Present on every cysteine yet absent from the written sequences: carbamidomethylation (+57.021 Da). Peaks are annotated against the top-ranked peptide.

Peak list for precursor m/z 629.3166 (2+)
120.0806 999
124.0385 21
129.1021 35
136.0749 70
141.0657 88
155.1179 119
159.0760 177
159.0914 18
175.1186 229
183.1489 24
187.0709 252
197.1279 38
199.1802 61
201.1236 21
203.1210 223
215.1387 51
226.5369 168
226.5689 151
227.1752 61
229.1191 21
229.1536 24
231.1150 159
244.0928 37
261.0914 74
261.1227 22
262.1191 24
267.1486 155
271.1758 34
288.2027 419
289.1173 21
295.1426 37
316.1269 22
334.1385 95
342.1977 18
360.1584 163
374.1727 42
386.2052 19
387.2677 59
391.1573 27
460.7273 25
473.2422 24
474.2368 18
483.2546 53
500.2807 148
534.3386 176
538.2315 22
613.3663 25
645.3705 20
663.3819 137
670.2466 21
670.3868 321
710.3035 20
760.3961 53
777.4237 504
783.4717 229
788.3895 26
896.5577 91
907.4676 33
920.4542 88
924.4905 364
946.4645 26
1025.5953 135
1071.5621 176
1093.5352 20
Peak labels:
175.1186 → y1 +R
288.2027 → y2 +I
387.2677 → y3 +V
534.3386 → y4 +F
663.3819 → y5 +E
777.4237 → y6 +N
924.4905 → y7 +F
1071.5621 → y8 +F
187.0709 → b2 +GE
334.1385 → b3 +F
271.1758 → y2-NH3
645.3705 → y5-H2O
760.3961 → y6-NH3
907.4676 → y7-NH3
316.1269 → b3-H2O
159.0760 → a2
244.0928 → int. NE
262.1191 → int. FN
267.1486 → int. FF-CO
295.1426 → int. FF
391.1573 → int. FNE
538.2315 → int. EFFN
120.0806 → Imm-F
Peptide: GEFFNEFVIR
Posterior probability: 99%
PTMs: none
Elemental formula: C60H84N14O16
Intensity explained: 58%
Backbone bonds with an ion: 8 of 9
From protein: Probable glycine dehydrogenase (decarboxylating) subunit 1 (gcvPA, A0ABX5QQR5)
Location: 376-385
Organism: Fervidobacterium changbaicum
Probable co-eluting peptide: VMEILGLPVER/2 at m/z 628.36, with b2 231.1150, b3 360.1584, b4 473.2422, y4 500.2807, y5 613.3663, y6 670.3868, y7 783.4717, y8 896.5577, y9 1025.5953

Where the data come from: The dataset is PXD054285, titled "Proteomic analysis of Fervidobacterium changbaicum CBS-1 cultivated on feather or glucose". The sample is from Fervidobacterium changbaicum. Proteins were digested with trypsin. These spectra were measured on Orbitrap Exploris 480.